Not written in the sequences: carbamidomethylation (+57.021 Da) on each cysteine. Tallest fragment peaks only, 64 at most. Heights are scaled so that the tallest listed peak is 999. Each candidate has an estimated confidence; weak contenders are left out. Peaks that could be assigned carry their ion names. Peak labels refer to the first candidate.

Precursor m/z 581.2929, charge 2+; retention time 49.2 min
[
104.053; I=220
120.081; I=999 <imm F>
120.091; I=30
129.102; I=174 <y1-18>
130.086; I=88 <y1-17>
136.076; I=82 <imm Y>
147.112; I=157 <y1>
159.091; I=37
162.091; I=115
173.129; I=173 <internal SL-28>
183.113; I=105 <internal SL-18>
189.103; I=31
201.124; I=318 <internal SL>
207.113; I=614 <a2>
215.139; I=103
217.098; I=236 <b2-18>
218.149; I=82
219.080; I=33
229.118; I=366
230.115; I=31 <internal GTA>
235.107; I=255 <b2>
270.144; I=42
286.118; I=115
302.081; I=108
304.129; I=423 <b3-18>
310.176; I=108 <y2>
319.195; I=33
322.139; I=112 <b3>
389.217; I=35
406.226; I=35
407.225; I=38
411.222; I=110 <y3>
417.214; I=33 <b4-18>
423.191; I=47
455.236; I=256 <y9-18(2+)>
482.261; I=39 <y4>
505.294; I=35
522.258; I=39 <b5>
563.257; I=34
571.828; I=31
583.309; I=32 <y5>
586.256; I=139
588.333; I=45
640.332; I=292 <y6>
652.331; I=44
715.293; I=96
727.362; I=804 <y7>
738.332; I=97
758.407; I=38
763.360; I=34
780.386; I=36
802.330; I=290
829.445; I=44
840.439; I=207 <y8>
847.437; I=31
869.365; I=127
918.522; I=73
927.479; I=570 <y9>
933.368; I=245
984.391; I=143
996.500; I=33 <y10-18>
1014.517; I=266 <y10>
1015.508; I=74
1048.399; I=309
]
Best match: FSSLSGTATYK, near certain, 99%
Molecular formula: C52H80N12O18 | Precursor error: -0.1 ppm | Explained intensity: 66% | Bond coverage: 10 of 10 | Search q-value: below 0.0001 | From protein: Penicillin-binding protein (BSQ49_07740, A0A3S6QQ09) | Location: 150-160 | Order not shown by the fragments: none

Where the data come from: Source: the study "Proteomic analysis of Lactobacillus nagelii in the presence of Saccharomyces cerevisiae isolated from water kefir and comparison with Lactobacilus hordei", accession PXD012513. Conditions of this sample: organism: Liquorilactobacillus hordei; strain: TMW 1.1822; material: whole culture cells; treatment: none (single culture); time: 10 hour; medium: water kefir medium. Peptides were produced with trypsin as the protease. Instrument: Q Exactive HF; fragmentation: HCD.